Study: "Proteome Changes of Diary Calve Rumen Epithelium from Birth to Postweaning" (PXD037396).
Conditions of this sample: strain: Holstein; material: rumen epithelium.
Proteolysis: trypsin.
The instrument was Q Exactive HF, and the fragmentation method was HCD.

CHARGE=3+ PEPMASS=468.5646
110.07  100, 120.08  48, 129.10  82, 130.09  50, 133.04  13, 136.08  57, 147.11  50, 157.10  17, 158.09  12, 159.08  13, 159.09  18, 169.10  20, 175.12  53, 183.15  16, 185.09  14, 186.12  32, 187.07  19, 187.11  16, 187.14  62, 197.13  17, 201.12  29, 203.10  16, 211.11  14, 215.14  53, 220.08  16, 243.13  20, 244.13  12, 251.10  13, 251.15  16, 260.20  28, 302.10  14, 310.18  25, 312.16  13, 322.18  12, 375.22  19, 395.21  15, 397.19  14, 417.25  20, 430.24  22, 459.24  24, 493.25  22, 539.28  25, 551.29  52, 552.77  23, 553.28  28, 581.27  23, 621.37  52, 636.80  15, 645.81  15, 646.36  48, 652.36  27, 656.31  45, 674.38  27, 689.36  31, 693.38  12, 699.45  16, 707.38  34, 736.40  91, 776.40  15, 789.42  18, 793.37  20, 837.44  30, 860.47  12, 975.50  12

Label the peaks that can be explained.
y1 147.11
y2 310.18
y4 539.28
y5 652.36
y6 789.42
y6^2 395.21
y7 860.47
y8 975.50
y9^2 552.77
y10^2 581.27
y11^2 645.81
b2 243.13
y1-H2O 129.10
y1-NH3 130.09
y3-NH3^2 211.11
y11-H2O^2 636.80
a2 215.14
internal GED 302.10
Imm-H 110.07
Imm-Y 136.08
y9^2 iso1 553.28

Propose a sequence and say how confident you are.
{"LEGEDAHLTQYK": "99%"}